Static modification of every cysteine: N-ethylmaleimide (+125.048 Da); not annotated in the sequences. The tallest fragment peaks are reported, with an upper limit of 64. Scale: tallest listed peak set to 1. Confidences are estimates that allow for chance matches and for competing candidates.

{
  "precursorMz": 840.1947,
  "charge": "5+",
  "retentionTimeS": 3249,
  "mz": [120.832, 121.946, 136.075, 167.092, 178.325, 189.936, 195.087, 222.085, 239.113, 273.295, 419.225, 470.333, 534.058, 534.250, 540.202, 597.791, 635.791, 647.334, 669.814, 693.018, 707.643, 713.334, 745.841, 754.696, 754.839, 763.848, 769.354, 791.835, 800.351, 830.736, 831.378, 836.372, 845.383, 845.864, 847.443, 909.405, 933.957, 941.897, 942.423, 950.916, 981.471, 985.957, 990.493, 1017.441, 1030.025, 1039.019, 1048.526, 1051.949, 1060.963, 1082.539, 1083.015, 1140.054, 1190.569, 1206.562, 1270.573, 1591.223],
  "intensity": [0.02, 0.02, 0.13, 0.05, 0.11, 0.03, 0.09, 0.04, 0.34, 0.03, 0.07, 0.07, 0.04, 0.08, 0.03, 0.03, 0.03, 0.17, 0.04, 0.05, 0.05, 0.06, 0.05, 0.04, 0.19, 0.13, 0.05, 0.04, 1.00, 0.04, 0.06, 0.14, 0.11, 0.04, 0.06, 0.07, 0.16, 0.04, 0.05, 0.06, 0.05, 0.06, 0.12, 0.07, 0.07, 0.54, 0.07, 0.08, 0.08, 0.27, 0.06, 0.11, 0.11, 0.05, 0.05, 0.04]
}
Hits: {"THPSGTTSTHPYASTYQTDSPLYRPPSSMGGSSILDSQGK": 0.90}
Chemical formula: C179H274N50O65S
Monoisotopic mass: 4195.9393 Da
Error: -0.5 ppm
Matched intensity: 60%
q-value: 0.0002
Observed mass: 4195.937 Da
Stretches of unproven order: T1-H2, P3-S8, T9-A13, Y23-M29, G30-S32, S33-I34, S37-K40
Identified fragments: immonium Y = 136.075, b(2) = 239.113, y(4) = 419.225, y(5) = 534.250, y(6) = 647.334, b(13)^2 = 669.814, y(20)^3 = 693.018, b(20)^3 = 707.643, b(14)^2 = 713.334, b(15)-18^2 = 754.839, b(15)^2 = 763.848, b(8) = 769.354, b(16)-18^2 = 836.372, b(16)^2 = 845.383, y(8) = 847.443, b(17)^2 = 909.405, y(18)^2 = 933.957, b(18)-18^2 = 950.916, y(19)^2 = 990.493, b(19)^2 = 1017.441, y(20)-18^2 = 1030.025, y(20)^2 = 1039.019, y(11) = 1048.526, b(20)-18^2 = 1051.949, b(20)^2 = 1060.963, y(21)^2 = 1082.539, y(22)^2 = 1140.054, y(23)^2 = 1190.569

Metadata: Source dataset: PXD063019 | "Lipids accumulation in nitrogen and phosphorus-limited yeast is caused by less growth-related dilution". Species listed for the study: Yarrowia lipolytica and Rhodotorula toruloides. The sample: strain: IFO0880; material: cells; method: label-free data-dependent acquisition, Orbitrap Fusion Lumos. The protein sample was treated with trypsin for digestion. The spectra were recorded with HCD fragmentation.